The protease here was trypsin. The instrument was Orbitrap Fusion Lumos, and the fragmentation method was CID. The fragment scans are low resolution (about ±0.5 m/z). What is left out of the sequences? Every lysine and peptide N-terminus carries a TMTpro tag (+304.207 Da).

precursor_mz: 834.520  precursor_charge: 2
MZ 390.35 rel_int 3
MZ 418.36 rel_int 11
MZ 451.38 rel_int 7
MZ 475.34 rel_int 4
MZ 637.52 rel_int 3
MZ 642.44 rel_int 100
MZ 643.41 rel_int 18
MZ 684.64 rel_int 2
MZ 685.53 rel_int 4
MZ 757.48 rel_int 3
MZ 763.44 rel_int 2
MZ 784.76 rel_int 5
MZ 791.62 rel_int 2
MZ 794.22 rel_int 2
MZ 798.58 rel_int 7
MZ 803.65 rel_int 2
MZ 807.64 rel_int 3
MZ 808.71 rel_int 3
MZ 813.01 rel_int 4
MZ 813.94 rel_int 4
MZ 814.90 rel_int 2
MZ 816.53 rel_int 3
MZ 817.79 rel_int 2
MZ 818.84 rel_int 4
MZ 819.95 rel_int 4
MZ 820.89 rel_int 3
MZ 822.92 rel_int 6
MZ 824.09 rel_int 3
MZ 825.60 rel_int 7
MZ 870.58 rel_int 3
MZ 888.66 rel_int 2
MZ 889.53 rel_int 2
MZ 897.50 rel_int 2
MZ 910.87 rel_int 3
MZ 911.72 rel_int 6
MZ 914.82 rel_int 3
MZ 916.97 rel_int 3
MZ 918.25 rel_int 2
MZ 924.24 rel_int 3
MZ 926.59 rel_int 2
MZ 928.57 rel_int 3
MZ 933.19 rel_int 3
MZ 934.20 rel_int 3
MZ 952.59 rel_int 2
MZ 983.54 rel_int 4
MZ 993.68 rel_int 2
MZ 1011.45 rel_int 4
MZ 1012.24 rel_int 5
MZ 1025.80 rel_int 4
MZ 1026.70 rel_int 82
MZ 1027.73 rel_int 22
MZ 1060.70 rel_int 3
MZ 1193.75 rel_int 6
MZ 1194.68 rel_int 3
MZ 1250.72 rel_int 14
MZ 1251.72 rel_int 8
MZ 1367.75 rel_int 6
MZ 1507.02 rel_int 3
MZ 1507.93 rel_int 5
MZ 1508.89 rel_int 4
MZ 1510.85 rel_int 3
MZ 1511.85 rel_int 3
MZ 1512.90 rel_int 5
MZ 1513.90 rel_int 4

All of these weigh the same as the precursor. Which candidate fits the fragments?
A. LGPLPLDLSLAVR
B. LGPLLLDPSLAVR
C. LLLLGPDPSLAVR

B: LGPLLLDPSLAVR.

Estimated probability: 0.99
Ion assignments:
* 642.44 = y6
* 757.48 = y7
* 870.58 = y8
* 983.54 = y9
* 1193.75 = y11
* 1250.72 = y12
* 418.36 = b1
* 475.34 = b2
* 685.53 = b4
* 798.58 = b5
* 911.72 = b6
* 1026.70 = b7
* 390.35 = a1
* 825.60 = precursor-18^2
* 643.41 = y6 M+1
* 1027.73 = b7 M+1
* 1194.68 = y11 M+1
* 1251.72 = y12 M+1